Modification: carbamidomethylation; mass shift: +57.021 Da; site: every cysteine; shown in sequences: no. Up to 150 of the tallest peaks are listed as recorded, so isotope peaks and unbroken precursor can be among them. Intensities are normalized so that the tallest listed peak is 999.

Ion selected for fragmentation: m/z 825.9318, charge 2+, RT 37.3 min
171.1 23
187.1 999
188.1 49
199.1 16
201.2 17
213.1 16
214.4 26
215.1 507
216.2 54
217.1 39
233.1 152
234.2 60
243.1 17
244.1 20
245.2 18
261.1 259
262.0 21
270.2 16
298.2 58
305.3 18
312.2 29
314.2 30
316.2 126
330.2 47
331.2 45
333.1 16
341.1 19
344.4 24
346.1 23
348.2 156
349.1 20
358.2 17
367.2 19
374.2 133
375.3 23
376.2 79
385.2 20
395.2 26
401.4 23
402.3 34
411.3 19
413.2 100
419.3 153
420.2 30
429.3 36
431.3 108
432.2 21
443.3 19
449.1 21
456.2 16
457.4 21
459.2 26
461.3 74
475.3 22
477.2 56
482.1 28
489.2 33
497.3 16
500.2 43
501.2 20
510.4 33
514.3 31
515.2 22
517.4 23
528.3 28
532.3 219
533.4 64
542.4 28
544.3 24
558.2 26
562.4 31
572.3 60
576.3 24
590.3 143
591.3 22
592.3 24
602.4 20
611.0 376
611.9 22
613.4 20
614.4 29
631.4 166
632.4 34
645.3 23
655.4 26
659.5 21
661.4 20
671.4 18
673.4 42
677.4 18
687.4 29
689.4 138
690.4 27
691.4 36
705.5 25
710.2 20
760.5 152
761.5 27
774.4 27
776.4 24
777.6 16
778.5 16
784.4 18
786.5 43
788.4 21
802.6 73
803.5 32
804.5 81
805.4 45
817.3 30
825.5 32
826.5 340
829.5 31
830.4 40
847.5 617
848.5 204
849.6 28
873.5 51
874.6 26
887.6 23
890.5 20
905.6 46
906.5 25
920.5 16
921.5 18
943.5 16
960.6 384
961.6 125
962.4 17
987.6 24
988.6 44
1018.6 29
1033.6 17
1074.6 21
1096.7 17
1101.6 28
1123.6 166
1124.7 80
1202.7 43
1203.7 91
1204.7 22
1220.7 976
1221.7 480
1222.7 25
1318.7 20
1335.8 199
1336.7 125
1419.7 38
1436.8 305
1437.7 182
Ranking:
  TLTDPYISEVLANSK	near certain
Mods: none
Precursor error: -1.3 ppm
Matched intensity: 68%
Order taken from the database: T1-L2, S14-K15
Marked peaks: 234.2: y2+ | 348.2: y3+ | 419.3: y4+ | 532.3: y5+ | 631.4: y6+ | 760.5: y7+ | 847.5: y8+ | 960.6: y9+ | 1123.6: y10+ | 1220.7: y11+ | 611.0: y11++ | 1335.8: y12+ | 1436.8: y13+ | 215.1: b2+ | 316.2: b3+ | 431.3: b4+ | 528.3: b5+ | 691.4: b6+ | 804.5: b7+ | 514.3: y5-H2O+ | 613.4: y6-H2O+ | 614.4: y6-NH3+ | 829.5: y8-H2O+ | 830.4: y8-NH3+ | 1202.7: y11-H2O+ | 1203.7: y11-NH3+ | 1419.7: y13-NH3+ | 298.2: b3-H2O+ | 413.2: b4-H2O+ | 673.4: b6-H2O+ | 786.5: b7-H2O+ | 873.5: b8-H2O+ | 1101.6: b10-H2O+ | 187.1: a2+ | 500.2: a5+ | 776.4: a7+ | 420.2: y4+ M+1 | 432.2: b4+ M+1 | 533.4: y5+ M+1 | 632.4: y6+ M+1 | 761.5: y7+ M+1 | 805.4: b7+ M+1 | 848.5: y8+ M+1 | 874.6: b8-H2O+ M+1 | 961.6: y9+ M+1 | 1124.7: y10+ M+1 | 1221.7: y11+ M+1 | 1336.7: y12+ M+1 | 1437.7: y13+ M+1

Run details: Experimental condition: organism: enrichment culture (Acetobacterium wieringae and Comamonas sp.); material: cells; medium: H2/bicarbonate minimal medium; treatment: isoprene; time: 10 days. The proteins underwent trypsin digestion. The fragmentation method was HCD, and the measurements were made on Orbitrap Fusion Lumos. Fragments were measured at unit resolution, so match them within 0.5 m/z.